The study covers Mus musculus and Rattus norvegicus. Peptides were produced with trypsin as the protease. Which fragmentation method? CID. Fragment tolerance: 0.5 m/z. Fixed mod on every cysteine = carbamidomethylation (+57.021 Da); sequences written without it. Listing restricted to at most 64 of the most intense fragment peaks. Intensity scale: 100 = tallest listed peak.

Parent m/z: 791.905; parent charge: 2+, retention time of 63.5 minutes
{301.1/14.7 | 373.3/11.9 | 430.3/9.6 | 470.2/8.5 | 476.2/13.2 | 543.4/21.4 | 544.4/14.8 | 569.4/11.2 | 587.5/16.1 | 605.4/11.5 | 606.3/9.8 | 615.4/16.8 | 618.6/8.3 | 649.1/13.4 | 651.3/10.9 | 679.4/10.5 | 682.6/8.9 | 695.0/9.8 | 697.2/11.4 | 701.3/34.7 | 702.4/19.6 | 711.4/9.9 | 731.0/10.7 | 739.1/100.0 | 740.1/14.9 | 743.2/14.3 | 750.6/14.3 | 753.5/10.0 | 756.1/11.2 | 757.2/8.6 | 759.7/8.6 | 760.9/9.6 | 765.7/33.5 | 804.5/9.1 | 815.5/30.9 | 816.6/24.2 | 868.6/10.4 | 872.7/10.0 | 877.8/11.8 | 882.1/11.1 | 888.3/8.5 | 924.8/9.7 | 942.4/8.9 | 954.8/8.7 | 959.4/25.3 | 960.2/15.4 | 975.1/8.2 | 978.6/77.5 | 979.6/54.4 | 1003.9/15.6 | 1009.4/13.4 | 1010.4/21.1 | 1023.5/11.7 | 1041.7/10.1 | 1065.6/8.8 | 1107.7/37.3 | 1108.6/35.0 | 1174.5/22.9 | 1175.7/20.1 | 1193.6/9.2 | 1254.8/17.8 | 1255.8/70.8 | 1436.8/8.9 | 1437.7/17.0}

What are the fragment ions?
373.3 y3; 543.4 y5; 815.5 y8; 978.6 y9; 1107.7 y10; 1254.8 y11; 476.2 b5; 605.4 b6; 1436.8 b14; 1023.5 b10-NH3; 1193.6 b12-NH3; 301.1 a4; 979.6 y9 M+1

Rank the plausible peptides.
GGDVFEYNSAGLLIK
ID confidence: high
Not ruled out: nothing close

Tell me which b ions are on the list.
b5, b6 and b14.

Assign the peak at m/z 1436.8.
The m/z 1436.8 peak is b14, meaning the first 14 residues (GGDVFEYNSAGLLI), charge 1+.